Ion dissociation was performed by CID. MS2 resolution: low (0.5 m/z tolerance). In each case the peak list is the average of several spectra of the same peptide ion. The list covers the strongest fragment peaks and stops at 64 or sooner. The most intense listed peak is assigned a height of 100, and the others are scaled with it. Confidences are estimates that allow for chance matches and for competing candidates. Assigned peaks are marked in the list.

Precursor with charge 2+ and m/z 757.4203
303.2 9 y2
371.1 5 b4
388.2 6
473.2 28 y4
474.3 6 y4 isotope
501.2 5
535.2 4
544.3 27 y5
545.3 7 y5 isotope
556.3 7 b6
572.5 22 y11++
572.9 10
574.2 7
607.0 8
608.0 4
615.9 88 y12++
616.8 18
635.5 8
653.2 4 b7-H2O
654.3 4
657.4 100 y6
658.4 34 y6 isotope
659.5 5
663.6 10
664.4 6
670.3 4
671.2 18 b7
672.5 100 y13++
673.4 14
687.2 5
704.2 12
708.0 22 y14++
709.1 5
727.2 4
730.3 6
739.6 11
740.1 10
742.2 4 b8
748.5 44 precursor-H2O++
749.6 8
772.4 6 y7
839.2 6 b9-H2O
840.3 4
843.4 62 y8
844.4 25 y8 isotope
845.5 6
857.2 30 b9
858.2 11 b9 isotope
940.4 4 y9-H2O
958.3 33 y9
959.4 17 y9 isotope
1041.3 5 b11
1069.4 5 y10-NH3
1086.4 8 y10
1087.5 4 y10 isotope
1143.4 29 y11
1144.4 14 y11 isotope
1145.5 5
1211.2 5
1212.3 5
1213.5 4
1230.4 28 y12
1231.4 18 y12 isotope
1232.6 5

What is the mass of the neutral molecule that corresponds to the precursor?
1512.826 Da [(m/z − 1.00728) × 2].

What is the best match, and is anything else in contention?
VAISGQDADLAGIKR
ID confidence: confident

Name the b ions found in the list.
b4, b6, b7, b8, b9 and b11.

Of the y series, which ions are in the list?
y2, y4, y5, y6, y7, y8, y9, y10, y11, y12, y13 and y14.